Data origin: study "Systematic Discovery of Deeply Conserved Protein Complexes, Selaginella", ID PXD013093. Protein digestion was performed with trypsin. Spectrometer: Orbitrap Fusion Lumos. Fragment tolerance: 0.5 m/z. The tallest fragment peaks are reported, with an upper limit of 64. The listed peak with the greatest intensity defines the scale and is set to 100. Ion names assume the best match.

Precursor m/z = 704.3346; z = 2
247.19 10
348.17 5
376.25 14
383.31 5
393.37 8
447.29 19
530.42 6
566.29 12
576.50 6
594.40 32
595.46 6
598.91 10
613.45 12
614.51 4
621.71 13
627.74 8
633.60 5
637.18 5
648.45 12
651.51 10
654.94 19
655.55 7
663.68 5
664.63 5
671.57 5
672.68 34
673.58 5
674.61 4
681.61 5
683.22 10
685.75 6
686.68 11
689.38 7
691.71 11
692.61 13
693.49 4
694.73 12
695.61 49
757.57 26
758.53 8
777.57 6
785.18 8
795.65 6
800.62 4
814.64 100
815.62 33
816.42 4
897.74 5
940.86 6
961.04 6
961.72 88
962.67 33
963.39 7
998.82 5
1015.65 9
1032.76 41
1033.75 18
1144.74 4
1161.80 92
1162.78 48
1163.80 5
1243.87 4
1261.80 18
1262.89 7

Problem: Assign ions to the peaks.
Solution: 393.37 y3 +FVK, 613.45 y5 +GY, 757.57 y7 +GS, 814.64 y8 +G, 961.72 y9 +F, 1032.76 y10 +A, 1161.80 y11 +E, 654.94 y12^2 +M[Oxidation], 247.19 b2 +VM[Oxidation], 376.25 b3 +E, 447.29 b4 +A, 594.40 b5 +F, 651.51 b6 +G, 795.65 b8 +GS, 1015.65 b10 +GY, 1261.80 b12 +FV, 576.50 b5-H2O, 633.60 b6-H2O, 777.57 b8-H2O, 1243.87 b12-H2O, 566.29 a5, 695.61 precursor-H2O^2, 614.51 y5 isotope, 758.53 y7 isotope, 815.62 y8 isotope, 962.67 y9 isotope, 1033.75 y10 isotope, 1162.78 y11 isotope, 1262.89 b12 isotope

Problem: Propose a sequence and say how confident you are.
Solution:
  VM[Oxidation]EAFGGSGYFVK	very strong, 99%

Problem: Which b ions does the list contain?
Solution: b2, b3, b4, b5, b6, b8, b10 and b12.

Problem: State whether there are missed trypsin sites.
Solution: No missed sites.

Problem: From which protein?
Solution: 2-hydroxyacyl-CoA lyase (SELMODRAFT_179619, D8SH08), residues 508 to 520; number of other genes with the same peptide: 1.

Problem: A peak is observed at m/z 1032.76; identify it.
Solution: It is y10 at m/z 1032.76: the last 10 residues (AFGGSGYFVK), charge 1+.